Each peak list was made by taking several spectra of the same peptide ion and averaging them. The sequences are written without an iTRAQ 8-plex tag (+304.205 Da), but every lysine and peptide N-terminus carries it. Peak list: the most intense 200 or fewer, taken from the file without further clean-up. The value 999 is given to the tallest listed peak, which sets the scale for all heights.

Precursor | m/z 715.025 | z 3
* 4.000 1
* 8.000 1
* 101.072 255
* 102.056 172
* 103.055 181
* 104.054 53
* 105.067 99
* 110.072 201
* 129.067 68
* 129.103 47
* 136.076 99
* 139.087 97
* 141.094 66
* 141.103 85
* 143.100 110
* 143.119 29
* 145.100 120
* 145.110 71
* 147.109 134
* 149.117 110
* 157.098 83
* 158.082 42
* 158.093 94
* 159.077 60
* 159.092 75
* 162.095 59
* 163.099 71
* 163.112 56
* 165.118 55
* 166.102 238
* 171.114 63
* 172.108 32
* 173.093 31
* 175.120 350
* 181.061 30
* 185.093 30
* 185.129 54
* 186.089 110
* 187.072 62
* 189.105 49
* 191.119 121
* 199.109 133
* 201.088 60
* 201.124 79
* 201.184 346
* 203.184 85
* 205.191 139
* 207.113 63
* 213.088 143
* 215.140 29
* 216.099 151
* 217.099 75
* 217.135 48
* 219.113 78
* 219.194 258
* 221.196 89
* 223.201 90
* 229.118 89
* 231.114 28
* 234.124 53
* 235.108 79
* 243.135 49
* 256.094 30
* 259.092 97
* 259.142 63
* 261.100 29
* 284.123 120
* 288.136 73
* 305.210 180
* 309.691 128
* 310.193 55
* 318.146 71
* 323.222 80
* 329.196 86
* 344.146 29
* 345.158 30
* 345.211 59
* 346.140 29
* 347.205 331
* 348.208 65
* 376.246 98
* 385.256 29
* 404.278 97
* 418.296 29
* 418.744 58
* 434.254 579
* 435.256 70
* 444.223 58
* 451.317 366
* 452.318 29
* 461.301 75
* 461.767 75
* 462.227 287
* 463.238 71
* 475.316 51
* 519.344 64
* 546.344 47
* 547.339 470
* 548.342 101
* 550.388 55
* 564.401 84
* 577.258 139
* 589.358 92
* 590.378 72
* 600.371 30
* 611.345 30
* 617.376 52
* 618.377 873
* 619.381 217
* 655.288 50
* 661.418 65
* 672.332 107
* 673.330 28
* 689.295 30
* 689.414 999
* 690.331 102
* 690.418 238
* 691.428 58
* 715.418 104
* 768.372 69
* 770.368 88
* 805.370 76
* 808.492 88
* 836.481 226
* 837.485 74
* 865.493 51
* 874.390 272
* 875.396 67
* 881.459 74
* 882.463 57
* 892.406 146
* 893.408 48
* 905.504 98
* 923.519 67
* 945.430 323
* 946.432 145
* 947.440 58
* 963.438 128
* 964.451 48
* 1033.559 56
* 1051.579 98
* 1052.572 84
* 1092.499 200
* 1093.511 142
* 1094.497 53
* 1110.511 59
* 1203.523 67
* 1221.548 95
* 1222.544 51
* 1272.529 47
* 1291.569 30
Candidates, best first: {"E[Glu->pyro-Glu]LAAFSQFASDLDDATR": "secure, 99%"}
Calculated mass: 2142.0536 Da
Explained intensity: 26%
Residues the ladder does not order: E1-A3, A4-S6, A15-T16
Annotated peaks: 101.072: immonium Q; 158.093: y1-NH3; 175.120: y1; 259.142: y2-NH3; 305.210: whole tag; 329.196: y3-H2O; 344.146: int(DLD); 347.205: y3; 348.208: y3 isotope; 444.223: y4-H2O; 462.227: y4; 463.238: y4 isotope; 577.258: y5; 600.371: b3; 672.332: y6-H2O; 673.330: y6-H2O isotope; 690.331: y6; 805.370: y7; 874.390: y8-H2O; 875.396: y8-H2O isotope; 892.406: y8; 893.408: y8 isotope; 905.504: b6; 945.430: y9-H2O; 946.432: y9-H2O isotope; 947.440: y9-H2O 2nd isotope; 963.438: y9; 964.451: y9 isotope; 1033.559: b7; 1092.499: y10-H2O; 1093.511: y10-H2O isotope; 1094.497: y10-H2O 2nd isotope; 1110.511: y10; 1221.548: y11-NH3; 1222.544: y11-NH3 isotope

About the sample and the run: Sample species: Escherichia coli. Ion dissociation was performed by HCD.